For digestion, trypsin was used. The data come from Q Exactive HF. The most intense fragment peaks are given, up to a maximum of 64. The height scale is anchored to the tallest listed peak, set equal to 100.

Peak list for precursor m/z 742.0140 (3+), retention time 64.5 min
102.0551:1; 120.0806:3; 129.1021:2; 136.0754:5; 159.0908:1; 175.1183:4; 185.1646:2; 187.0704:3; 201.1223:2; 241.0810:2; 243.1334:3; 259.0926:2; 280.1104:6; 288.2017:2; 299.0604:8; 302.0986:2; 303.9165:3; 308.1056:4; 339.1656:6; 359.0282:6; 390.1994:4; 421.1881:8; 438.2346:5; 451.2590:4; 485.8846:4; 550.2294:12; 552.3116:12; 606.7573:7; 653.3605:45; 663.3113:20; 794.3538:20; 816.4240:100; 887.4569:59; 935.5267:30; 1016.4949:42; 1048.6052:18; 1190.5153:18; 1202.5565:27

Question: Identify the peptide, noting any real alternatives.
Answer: C[Carbamidomethyl]FLELMLDGEEAYTTYLR
ID confidence: 0.99

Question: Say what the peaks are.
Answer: immonium E (102.0551); immonium F (120.0806); immonium Y (136.0754); y1 (175.1183); internal-GE (187.0704); internal-EE-H2O (241.0810); internal-LE (243.1334); internal-EE (259.0926); a2 (280.1104); y2 (288.2017); internal-DGE (302.0986); b2 (308.1056); internal-FLE (390.1994); b3 (421.1881); y3 (451.2590); b4 (550.2294); y4 (552.3116); y5 (653.3605); b5 (663.3113); b6 (794.3538); y6 (816.4240); y7 (887.4569); y8 (1016.4949); b10-H2O (1190.5153); y10 (1202.5565)

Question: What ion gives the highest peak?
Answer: m/z 816.4240 represents y6, namely the last 6 residues (YTTYLR), charge 1+.